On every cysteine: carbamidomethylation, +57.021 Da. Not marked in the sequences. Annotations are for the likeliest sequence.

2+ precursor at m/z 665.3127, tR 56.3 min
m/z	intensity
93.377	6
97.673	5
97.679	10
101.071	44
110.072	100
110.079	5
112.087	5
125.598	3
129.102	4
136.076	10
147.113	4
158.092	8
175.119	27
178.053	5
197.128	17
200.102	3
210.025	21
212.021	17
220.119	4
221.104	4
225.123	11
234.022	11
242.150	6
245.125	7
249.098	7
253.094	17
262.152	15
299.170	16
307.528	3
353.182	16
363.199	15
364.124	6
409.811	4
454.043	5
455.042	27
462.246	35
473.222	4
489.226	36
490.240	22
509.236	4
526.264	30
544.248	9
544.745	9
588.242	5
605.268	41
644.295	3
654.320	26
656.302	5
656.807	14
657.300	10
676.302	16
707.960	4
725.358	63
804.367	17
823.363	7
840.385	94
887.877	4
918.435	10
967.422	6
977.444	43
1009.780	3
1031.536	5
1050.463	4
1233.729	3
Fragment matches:
175.119,y(1)+ +R
262.152,y(2)+ +S
363.199,y(3)+ +T
526.264,y(4)+ +Y
654.320,y(5)+ +Q
725.358,y(6)+ +A
840.385,y(7)+ +D
977.444,y(8)+ +H
489.226,y(8)++
225.123,b(2)+ +(-17.03)-QL
353.182,b(3)+ +Q
490.240,b(4)+ +H
605.268,b(5)+ +D
676.302,b(6)+ +A
804.367,b(7)+ +Q
967.422,b(8)+ +Y
158.092,y(1)-NH3+
245.125,y(2)-NH3+
509.236,y(4)-NH3+
823.363,y(7)-NH3+
544.248,y(9)-H2O++
544.745,y(9)-NH3++
588.242,b(5)-NH3+
1050.463,b(9)-H2O+
197.128,a(2)+
462.246,a(4)+
656.302,p-H2O++
200.102,AQ internal
242.150,LQ internal
253.094,HD internal
101.071,imm(Q)
110.072,imm(H)
112.087,imm(R-NH3)
136.076,imm(Y)
Ranked matches: {"(-17.03)-QLQHDAQYTSR": "very high"}
PTMs: cyclisation to pyroglutamate on the N-terminus
Formula: C56H84N18O20
Calculated monoisotopic mass: 1328.6109 Da
Explained intensity: 77%
Bonds covered: 9 of 10
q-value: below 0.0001
Precursor neutral mass: 1328.611 Da
Residues whose order the peaks leave open: Q1-L2

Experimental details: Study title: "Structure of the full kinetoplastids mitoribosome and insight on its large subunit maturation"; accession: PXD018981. Organisms in this study: Leishmania tarentolae and Trypanosoma cruzi cruzi. Proteolytic enzyme: trypsin. The peptide ions were fragmented by HCD; the mass spectrometer was Q Exactive.